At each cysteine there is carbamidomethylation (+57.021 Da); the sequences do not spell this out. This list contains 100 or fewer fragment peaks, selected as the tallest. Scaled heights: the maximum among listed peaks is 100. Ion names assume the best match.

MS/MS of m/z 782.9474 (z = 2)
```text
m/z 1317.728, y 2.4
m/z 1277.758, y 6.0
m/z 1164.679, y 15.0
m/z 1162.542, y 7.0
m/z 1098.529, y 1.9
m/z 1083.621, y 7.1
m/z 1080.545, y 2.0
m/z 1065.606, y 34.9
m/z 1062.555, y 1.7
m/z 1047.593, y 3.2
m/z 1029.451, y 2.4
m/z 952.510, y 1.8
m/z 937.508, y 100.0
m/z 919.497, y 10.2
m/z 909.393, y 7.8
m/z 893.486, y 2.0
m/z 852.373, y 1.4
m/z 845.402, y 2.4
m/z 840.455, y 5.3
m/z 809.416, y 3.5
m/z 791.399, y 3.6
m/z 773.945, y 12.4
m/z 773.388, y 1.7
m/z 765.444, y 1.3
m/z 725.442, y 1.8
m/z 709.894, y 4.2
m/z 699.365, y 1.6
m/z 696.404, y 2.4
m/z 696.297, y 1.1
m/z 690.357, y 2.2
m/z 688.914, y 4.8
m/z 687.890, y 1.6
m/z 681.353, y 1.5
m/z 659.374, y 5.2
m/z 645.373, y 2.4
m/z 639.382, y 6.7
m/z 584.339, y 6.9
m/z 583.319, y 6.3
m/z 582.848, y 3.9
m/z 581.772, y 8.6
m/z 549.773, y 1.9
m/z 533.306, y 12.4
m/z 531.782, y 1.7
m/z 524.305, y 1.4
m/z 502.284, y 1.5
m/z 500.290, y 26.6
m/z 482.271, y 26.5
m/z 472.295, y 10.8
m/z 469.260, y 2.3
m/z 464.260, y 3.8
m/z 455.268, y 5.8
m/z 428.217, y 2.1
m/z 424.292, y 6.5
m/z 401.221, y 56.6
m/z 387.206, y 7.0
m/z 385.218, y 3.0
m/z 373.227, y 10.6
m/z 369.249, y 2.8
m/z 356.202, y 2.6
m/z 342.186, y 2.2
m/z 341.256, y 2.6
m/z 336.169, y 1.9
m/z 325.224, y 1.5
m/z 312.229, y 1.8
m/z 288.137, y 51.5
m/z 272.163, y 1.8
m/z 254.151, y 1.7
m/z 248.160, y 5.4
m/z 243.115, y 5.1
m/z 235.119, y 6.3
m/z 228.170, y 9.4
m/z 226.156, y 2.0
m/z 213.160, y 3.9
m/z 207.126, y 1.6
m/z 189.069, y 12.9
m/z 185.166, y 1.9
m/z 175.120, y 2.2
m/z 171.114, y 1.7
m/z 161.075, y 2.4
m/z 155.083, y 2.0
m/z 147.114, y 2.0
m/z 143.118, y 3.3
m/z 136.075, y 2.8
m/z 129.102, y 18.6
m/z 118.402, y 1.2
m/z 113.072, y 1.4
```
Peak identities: y1 at 147.114, y2 at 248.160, y3 at 385.218, y4 at 482.271, y5 at 583.319, y6 at 696.404, y8 at 840.455, y9 at 937.508, y9++ at 469.260, y10 at 1065.606, y10++ at 533.306, y11 at 1164.679, y12 at 1277.758, y12++ at 639.382, y13++ at 688.914, b2 at 189.069, b3 at 288.137, b4 at 401.221, b5 at 500.290, b7 at 725.442, b11 at 1083.621, b13 at 1317.728, b13++ at 659.374, b14++ at 709.894, y1-H2O at 129.102, y4-H2O at 464.260, y9-H2O at 919.497, y10-H2O at 1047.593, y10-H2O++ at 524.305, a2 at 161.075, a4 at 373.227, a5 at 472.295, prec-H2O++ at 773.945, int. PG at 155.083, int. VL-CO at 185.166, int. PH-CO at 207.126, int. VL at 213.160, int. KP at 226.156, int. VK at 228.170, int. PH at 235.119, int. VLV at 312.229, int. VKP at 325.224, int. TPH at 336.169, int. LVK at 341.256
Best match: GMVLVKPGSITPHTK
Estimated probability: 99%
Modified residues: none
Calculated monoisotopic mass: 1563.8807 Da
Share of listed intensity explained: 80%
Cleavages seen: 12 of 14
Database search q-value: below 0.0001
Observed mass: 1563.880 Da
Stretches of unproven order: G1-M2, G8-S9

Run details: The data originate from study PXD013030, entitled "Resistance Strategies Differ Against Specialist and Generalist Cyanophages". Sample conditions: organism: Synechococcus; treatment: uninfected. Protease: trypsin. Precursors were fragmented using HCD; instrument: Q Exactive.